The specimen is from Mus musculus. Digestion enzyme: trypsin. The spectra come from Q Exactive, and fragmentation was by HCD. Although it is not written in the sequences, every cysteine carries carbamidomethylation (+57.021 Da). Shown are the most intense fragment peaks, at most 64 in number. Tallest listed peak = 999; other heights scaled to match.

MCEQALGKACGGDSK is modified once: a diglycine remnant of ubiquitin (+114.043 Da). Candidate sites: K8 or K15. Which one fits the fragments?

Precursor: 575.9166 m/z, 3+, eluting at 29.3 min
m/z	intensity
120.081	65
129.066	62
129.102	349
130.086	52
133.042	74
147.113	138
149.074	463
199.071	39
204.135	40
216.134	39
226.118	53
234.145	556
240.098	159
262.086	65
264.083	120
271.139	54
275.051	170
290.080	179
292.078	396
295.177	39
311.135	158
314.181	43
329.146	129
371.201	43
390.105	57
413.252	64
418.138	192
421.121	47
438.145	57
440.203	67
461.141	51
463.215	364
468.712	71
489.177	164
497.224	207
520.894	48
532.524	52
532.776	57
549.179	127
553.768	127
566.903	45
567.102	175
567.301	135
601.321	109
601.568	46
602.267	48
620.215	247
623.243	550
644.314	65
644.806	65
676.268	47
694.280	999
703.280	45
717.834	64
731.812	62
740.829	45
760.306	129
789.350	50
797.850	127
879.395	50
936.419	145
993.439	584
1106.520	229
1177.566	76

The peptide is MCEQALGK(gg)ACGGDSK, with the modification on K8. Evidence: y2 at 234.145, y6 at 623.243 and y7 at 694.280. Fits K8. Does not fit K15.

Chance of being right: 0.99
Ion assignments:
694.280 y7
993.439 y9
234.145 y2
623.243 y6
292.078 b2
463.215 y5
129.102 y1-H2O
620.215 b5
1106.520 y10
497.224 y9(2+)
418.138 CEQ internal
290.080 CE internal
489.177 CEQA internal
311.135 EQA-H2O internal
936.419 y8
147.113 y1
329.146 EQA internal
549.179 b4
797.850 y14(2+)
553.768 y10(2+)
264.083 a2
1177.566 y11
133.042 imm(C(cam))
468.712 y8(2+)
644.314 y12-H2O(2+)
644.806 y12-NH3(2+)
262.086 CE-CO internal
413.252 LGK(gg) internal
717.834 y13(2+)
390.105 CGGD internal
130.086 y1-NH3
676.268 y7-H2O
421.121 b3
314.181 K(gg)A internal
371.201 GK(gg)A internal
216.134 y2-H2O